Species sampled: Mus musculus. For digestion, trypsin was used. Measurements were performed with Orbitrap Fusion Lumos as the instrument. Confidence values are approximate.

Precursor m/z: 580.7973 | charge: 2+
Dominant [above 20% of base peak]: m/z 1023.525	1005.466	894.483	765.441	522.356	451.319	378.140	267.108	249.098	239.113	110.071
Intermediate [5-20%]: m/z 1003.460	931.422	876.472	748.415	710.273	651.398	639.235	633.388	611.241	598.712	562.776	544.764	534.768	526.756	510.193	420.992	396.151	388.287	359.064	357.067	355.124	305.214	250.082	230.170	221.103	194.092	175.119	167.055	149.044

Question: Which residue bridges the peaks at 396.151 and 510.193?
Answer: Gap: 114.042 | Match: asparagine (N) | Residue mass: 114.043

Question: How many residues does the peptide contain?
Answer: Residue count: 7.

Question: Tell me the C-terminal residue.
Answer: Lysine [K].

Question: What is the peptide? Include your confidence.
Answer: HEENEAK[TMTpro] 0.99

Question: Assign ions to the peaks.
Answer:
m/z 451.32: y1
m/z 522.36: y2
m/z 651.40: y3
m/z 765.44: y4
m/z 894.48: y5
m/z 1023.53: y6
m/z 267.11: b2
m/z 396.15: b3
m/z 510.19: b4
m/z 639.24: b5
m/z 710.27: b6
m/z 633.39: y3-H2O
m/z 748.42: y4-NH3
m/z 876.47: y5-H2O
m/z 249.10: b2-H2O
m/z 378.14: b3-H2O
m/z 239.11: a2
m/z 611.24: a5
m/z 110.07: immonium H
m/z 305.21: tag ion

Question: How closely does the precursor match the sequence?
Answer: Referenced to the computed m/z of 580.7970, the error is +0.6 ppm.

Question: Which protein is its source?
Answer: Early endosome antigen 1 (Eea1, Q8BL66), residues 1232 to 1238.

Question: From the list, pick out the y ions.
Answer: y1, y2, y3, y4, y5 and y6.